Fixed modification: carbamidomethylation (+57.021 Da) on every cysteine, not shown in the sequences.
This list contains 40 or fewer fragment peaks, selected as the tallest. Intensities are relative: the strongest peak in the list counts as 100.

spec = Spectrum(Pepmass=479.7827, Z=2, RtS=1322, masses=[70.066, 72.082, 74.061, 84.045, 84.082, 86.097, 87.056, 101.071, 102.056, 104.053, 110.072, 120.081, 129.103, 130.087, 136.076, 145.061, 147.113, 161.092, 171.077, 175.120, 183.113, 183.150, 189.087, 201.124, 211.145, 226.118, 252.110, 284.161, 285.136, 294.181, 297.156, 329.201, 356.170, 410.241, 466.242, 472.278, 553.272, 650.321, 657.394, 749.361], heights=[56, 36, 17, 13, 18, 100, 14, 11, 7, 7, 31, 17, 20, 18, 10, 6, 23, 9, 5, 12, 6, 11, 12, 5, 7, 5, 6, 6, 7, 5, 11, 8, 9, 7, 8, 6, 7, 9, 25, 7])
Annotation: immonium L/I at 86.097, immonium P at 70.066, y6 at 657.394, y1 at 147.113, y1-18 at 129.103, y1-17 at 130.087, immonium K-17 at 84.082, a1 at 74.061, immonium Q-17 at 84.045, b2 at 189.087, int IP-28 at 183.150, int PQA at 297.156, immonium Q at 101.071, a2 at 161.092, y6^2 at 329.201, int IP at 211.145, int IPQA at 410.241, b3-18 at 284.161, int SI-18 at 183.113, int PQ at 226.118, b2-18 at 171.077, int SI at 201.124
Top candidate: TSIPQAITK (90%)
Modifications: none
Calculated monoisotopic mass: 957.5495 Da
Precursor mass error: +1.4 ppm
Bonds covered: 3 of 8
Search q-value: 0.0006

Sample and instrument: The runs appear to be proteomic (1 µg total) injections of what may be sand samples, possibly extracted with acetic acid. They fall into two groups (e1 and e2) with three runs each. The digesting enzyme was trypsin. Method used for fragmentation: HCD.